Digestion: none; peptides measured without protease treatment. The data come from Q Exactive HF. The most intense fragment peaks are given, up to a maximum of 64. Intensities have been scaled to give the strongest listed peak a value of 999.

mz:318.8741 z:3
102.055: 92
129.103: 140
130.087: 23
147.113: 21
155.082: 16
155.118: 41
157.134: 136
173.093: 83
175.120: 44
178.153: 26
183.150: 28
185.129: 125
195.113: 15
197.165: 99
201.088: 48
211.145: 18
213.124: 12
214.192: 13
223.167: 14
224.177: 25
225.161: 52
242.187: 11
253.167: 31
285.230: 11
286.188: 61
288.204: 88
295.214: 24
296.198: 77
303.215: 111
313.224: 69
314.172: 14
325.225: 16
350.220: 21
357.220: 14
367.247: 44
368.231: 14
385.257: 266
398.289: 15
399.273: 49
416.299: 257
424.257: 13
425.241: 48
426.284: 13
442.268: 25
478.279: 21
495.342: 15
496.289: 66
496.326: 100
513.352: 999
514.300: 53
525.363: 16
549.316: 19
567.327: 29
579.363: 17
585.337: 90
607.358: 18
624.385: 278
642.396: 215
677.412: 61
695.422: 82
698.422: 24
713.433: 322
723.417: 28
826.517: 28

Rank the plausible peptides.
KLAEPLRK, 0.99

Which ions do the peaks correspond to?
102.055 (imm E); 129.103 (y1-H2O); 130.087 (y1-NH3); 147.113 (y1); 157.134 (internal LA-CO); 173.093 (internal AE-CO); 183.150 (internal PL-CO); 185.129 (internal LA); 201.088 (internal AE); 211.145 (internal PL); 213.124 (b4-NH3^2); 214.192 (a2); 224.177 (b2-H2O); 225.161 (b2-NH3); 242.187 (b2); 285.230 (a3); 286.188 (y2-NH3); 295.214 (b3-H2O); 296.198 (b3-NH3); 303.215 (y2); 313.224 (b3); 314.172 (internal LAE); 357.220 (y6^2); 367.247 (internal PLR); 398.289 (y3-H2O); 399.273 (y3-NH3); 416.299 (y3); 424.257 (b4-H2O); 425.241 (b4-NH3); 442.268 (b4); 495.342 (y4-H2O); 496.289 (internal EPLR); 496.326 (y4-NH3); 513.352 (y4); 624.385 (y5-H2O); 642.396 (y5); 695.422 (y6-H2O); 713.433 (y6); 826.517 (y7)

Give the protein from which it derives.
Outer kinetochore KNL1 complex subunit KNL1 (KNL1, Q8NG31), residues 757 to 764.